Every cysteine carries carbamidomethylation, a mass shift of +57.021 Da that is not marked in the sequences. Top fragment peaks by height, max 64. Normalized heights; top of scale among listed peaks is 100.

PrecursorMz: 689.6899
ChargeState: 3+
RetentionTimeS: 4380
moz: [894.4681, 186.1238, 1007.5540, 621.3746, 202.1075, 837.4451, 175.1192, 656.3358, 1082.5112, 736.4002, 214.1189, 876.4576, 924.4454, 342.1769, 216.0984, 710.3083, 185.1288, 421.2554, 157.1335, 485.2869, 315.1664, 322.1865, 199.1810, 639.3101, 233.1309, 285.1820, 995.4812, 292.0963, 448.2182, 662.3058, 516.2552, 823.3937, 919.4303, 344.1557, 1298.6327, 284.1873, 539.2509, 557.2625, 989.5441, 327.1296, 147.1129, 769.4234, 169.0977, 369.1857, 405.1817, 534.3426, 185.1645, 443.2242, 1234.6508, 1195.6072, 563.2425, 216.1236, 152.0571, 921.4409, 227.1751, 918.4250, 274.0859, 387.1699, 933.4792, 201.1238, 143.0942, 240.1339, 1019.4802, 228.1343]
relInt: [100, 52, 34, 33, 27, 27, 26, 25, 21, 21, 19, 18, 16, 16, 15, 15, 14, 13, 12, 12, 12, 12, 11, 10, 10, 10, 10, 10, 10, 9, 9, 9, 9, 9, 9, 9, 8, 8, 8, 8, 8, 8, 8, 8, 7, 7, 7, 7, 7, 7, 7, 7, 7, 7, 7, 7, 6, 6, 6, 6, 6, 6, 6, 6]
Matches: {"NVQSQVIGSM(+15.99)IGTDSIVFR": "99%"}
Modified residues: oxidation on M10; Elemental formula: C88H147N25O30S; Monoisotopic mass: 2066.0466 Da; Share of listed intensity explained: 62%; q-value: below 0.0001; Source protein: Pyruvate kinase (Esi_0349_0012, D7FYR2); Position in protein: 446-464; Species: Ectocarpus siliculosus; Order taken from the database: N1-V2, S4-Q5, G8-M10
Matched peaks: 175.1192 y1, 186.1238 a2, 201.1238 int SI, 214.1189 b2, 216.0984 int QS, 228.1343 int VQ, 274.0859 int GSM(+15.99)-H2O, 292.0963 int GSM(+15.99), 315.1664 int VQS, 322.1865 y2, 342.1769 b3, 344.1557 int QSQ, 405.1817 int IGSM(+15.99), 421.2554 y3, 443.2242 int VQSQ, 534.3426 y4, 539.2509 b5-H2O, 557.2625 b5, 621.3746 y5, 639.3101 b6-NH3, 656.3358 b6, 736.4002 y6, 769.4234 b7, 837.4451 y7, 876.4576 y8-H2O, 894.4681 y8, 989.5441 y9-H2O, 1007.5540 y9, 1234.6508 y12-CH4SO, 1298.6327 y12

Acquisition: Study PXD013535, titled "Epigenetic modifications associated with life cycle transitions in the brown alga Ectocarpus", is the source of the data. The sample was sourced from Ectocarpus siliculosus. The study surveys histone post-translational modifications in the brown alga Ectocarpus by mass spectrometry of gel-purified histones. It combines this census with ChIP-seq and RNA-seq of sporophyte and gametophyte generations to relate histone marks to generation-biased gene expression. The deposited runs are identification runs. Protein cleavage by trypsin. Fragment spectra were generated by HCD and measured on Q Exactive HF-X.